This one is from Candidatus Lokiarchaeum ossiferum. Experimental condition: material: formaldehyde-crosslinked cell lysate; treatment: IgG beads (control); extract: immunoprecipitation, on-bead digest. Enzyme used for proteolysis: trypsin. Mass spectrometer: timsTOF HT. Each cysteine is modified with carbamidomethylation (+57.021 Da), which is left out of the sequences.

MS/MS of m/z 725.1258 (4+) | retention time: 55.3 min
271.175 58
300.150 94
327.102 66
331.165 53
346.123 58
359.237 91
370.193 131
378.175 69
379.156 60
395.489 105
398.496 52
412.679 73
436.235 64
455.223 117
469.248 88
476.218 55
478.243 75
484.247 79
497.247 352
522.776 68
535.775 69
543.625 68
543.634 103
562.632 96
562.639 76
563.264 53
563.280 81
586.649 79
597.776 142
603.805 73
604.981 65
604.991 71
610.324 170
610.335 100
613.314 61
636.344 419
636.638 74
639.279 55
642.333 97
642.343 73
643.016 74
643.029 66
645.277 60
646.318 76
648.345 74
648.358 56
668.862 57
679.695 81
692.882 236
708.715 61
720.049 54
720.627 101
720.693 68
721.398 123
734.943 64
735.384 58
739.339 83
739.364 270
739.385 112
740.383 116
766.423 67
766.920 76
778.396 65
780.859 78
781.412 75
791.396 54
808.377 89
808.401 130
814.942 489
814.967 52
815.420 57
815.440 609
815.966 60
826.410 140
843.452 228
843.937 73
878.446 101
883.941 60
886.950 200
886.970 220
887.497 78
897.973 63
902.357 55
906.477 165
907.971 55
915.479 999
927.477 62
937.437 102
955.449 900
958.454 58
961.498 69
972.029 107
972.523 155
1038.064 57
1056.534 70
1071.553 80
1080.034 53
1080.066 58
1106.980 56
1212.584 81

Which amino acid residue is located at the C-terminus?
Arginine, written R.

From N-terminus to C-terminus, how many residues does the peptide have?
It has 26 residues.

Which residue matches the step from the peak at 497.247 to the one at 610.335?
The interval measures 113.088 and matches leucine or isoleucine (L/I), residue mass 113.084.

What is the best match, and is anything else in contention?
RNPEIESELGSGPFINIDALDRDAIR
Estimated probability: 0.99

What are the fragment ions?
y3 = 359.237; y9²⁺ = 522.776; y11²⁺ = 636.344; y12²⁺ = 692.882; y13²⁺ = 766.423; y14²⁺ = 814.942; y14³⁺ = 543.634; y15²⁺ = 843.452; y15³⁺ = 562.639; y16²⁺ = 886.970; y17²⁺ = 915.479; y18²⁺ = 972.029; y18³⁺ = 648.345; y20²⁺ = 1080.066; b4 = 497.247; b5 = 610.335; b6 = 739.364; b6²⁺ = 370.193; b7 = 826.410; b8 = 955.449; b10²⁺ = 563.280; b11 = 1212.584; b17²⁺ = 927.477; y2-NH3 = 271.175; y16-NH3²⁺ = 878.446; y17-H2O²⁺ = 906.477; y20-NH3²⁺ = 1071.553; b7-H2O = 808.401; b8-H2O = 937.437; p-H2O⁴⁺ = 720.627; ESE internal = 346.123; y13²⁺ iso1 = 766.920; y14²⁺ iso1 = 815.440; y18²⁺ iso1 = 972.523

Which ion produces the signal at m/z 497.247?
What appears at m/z 497.247 is b4, namely the first 4 residues (RNPE), charge 1+.